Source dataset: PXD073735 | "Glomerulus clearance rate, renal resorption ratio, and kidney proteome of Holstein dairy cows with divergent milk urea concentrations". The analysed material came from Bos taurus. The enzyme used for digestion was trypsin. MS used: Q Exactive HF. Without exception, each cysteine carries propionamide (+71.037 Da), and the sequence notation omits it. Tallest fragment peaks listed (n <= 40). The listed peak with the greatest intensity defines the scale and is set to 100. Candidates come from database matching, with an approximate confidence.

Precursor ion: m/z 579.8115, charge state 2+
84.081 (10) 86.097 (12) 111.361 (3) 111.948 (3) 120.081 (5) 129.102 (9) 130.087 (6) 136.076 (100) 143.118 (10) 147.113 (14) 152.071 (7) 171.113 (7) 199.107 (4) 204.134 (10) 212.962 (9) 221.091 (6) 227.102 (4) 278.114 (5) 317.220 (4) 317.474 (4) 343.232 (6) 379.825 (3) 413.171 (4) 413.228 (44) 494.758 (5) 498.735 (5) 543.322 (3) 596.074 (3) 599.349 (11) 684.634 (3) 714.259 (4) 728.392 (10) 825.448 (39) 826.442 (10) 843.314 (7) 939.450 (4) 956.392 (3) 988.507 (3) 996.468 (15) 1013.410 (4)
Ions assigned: 84.081 = Imm-K-NH3; 86.097 = Imm-L/I; 129.102 = y1-H2O; 130.087 = y1-NH3; 136.076 = Imm-Y; 143.118 = a2; 147.113 = y1; 171.113 = b2; 199.107 = PE-CO internal; 227.102 = PE internal; 343.232 = y3; 413.228 = y8 2+; 494.758 = y9 2+; 599.349 = y6; 728.392 = y7; 825.448 = y8; 988.507 = y9
Proposed peptide: GLYPEGQAPVK 0.99
Elemental formula: C53H83N13O16
Calculated mass: 1157.6081 Da
Share of listed intensity explained: 70%
Backbone bonds with an ion: 6 of 10
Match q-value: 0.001
Precursor neutral mass: 1157.608 Da
Peptide ends: one end was not made by the enzyme
Order not fixed by the main ion series: G1-L2, G6-A8, P9-V10